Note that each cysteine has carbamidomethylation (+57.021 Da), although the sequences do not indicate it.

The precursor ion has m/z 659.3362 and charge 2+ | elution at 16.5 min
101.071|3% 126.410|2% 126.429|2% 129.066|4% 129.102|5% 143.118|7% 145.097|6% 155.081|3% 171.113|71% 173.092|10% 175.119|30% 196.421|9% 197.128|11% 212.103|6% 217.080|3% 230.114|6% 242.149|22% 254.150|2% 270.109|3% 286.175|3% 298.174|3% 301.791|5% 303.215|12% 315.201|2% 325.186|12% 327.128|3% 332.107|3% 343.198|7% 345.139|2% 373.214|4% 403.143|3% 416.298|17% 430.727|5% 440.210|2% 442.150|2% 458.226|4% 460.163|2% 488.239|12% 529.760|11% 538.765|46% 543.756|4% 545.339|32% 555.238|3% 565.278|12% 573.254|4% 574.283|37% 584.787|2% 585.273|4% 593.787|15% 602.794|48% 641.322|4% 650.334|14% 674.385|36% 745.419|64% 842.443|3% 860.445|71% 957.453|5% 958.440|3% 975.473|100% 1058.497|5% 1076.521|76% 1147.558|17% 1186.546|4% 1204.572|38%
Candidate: LGATDDAEELKR 0.99
PTMs: none | Calculated mass: 1316.6572 Da | Precursor mass error: +0.5 ppm | Intensity explained: 92% | Bonds covered: 11 of 11 | Organism: Sordaria macrospora | Neutral mass: 1316.658 Da
Assigned peaks: 175.119 y1, 303.215 y2, 416.298 y3, 545.339 y4, 674.385 y5, 745.419 y6, 373.214 y6(2+), 860.445 y7, 430.727 y7(2+), 975.473 y8, 488.239 y8(2+), 1076.521 y9, 538.765 y9(2+), 1147.558 y10, 574.283 y10(2+), 1204.572 y11, 602.794 y11(2+), 171.113 b2, 242.149 b3, 343.198 b4, 458.226 b5, 573.254 b6, 842.443 y7-H2O, 958.440 y8-NH3, 529.760 y9-H2O(2+), 565.278 y10-H2O(2+), 593.787 y11-H2O(2+), 325.186 b4-H2O, 440.210 b5-H2O, 555.238 b6-H2O, 143.118 a2, 315.201 a4, 650.334 precursor-H2O(2+), 101.071 internal GA-CO, 129.066 internal GA, 145.097 internal AT-CO, 155.081 internal AT-H2O, 173.092 internal AT, 212.103 internal GAT-H2O, 217.080 internal TD, 230.114 internal GAT, 332.107 internal TDD, 345.139 internal GATD, 403.143 internal ATDD

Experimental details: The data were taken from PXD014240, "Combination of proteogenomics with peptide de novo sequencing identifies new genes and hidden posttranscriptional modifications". The sample was obtained from Sordaria macrospora. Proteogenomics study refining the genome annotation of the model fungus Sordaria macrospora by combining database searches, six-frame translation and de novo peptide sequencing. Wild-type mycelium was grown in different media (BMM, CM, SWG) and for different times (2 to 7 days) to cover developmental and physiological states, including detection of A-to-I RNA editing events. Conditions of this sample: strain: R19027 (wild type); genotype: wild type; genome: PRJNA391581; material: mycelium; time: 7 days; medium: BMM liquid medium; method: trypsin digestion, pH 8. The proteins had been digested by trypsin.